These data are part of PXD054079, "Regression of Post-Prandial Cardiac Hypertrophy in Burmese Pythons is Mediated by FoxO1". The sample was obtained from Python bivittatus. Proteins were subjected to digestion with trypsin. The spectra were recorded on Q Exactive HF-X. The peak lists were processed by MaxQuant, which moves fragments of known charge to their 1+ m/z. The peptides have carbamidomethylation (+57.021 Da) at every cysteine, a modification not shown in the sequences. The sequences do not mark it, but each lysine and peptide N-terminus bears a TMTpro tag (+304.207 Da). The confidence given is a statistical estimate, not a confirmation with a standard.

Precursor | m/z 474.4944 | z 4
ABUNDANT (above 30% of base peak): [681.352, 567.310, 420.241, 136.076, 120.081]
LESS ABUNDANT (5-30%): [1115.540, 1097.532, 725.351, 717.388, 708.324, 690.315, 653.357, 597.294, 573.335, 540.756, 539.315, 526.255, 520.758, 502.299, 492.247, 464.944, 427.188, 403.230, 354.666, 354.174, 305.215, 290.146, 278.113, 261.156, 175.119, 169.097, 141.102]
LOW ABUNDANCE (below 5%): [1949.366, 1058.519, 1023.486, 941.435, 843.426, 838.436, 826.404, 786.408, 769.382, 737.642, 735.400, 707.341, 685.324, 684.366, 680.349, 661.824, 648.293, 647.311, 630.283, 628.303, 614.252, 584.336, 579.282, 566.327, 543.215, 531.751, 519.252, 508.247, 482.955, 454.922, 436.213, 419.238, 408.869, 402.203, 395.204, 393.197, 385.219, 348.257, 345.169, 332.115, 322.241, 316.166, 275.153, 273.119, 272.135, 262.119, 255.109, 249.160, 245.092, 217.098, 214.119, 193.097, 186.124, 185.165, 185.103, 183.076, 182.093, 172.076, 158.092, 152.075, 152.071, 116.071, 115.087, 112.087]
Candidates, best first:
  DFNVGGYIQAVLDR and an aluminium ion in place of three protons (+23.958 Da), position not fixed by the fragments | 0.90
Labelled peaks:
112.087,imm(R-NH3)
120.081,imm(F)
136.076,imm(Y)
158.092,y1-NH3
175.119,y1
186.124,int NV-CO
214.119,int NV
262.119,int FN
278.113,int GGY
290.146,y5-H2O++
305.215,cleaved tag
354.174,y6-H2O++
354.666,y6-NH3++
420.241,b1
427.188,y3
492.247,y8-H2O++
508.247,y4-H2O
520.758,y9-H2O++
526.255,y4
539.315,a2
567.310,b2
579.282,y5-H2O
597.294,y5
653.357,a3
681.352,b3
707.341,y6-H2O
708.324,y6-NH3
725.351,y6
838.436,y7
1058.519,y9
1097.532,y10-H2O
1115.540,y10